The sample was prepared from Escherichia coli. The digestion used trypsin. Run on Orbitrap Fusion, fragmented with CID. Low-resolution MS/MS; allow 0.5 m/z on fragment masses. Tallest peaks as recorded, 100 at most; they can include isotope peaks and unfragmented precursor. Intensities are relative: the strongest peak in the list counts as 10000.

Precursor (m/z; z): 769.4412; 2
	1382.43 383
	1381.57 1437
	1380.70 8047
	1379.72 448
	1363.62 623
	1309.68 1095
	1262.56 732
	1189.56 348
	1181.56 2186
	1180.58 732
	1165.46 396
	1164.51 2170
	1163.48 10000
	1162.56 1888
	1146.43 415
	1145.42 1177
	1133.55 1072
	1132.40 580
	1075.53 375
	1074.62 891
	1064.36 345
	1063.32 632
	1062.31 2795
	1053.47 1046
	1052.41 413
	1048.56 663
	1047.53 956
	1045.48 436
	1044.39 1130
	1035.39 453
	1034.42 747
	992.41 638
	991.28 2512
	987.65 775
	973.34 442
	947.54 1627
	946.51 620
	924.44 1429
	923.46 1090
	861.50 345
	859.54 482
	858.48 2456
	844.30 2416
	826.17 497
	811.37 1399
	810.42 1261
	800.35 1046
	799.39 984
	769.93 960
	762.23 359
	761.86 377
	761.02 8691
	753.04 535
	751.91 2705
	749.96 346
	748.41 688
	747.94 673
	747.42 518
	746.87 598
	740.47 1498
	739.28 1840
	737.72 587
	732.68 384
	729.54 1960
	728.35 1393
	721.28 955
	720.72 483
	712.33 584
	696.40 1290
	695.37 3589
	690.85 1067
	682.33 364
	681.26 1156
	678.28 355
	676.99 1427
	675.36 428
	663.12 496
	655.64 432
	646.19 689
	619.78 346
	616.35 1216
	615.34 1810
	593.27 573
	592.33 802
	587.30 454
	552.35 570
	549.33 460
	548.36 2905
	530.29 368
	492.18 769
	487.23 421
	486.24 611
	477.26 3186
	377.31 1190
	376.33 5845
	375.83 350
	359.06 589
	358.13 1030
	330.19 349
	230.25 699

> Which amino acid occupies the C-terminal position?
Lysine, symbol K.

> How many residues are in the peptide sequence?
Peptide length = 9 residues.

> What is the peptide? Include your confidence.
(+229.16)-QQEIAFTDK(+229.16) - very high, 99%

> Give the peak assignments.
376.33 = y1 | 592.33 = y3 | 739.28 = y4 | 810.42 = y5 | 923.46 = y6 | 1180.58 = y8 | 358.13 = b1 | 486.24 = b2 | 615.34 = b3 | 728.35 = b4 | 799.39 = b5 | 946.51 = b6 | 1047.53 = b7 | 1162.56 = b8 | 330.19 = a1 | 587.30 = a3 | 377.31 = y1 iso1 | 1048.56 = b7 iso1

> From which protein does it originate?
Histidine-binding periplasmic protein (hisJ, P0AEU2), residues 100 to 108.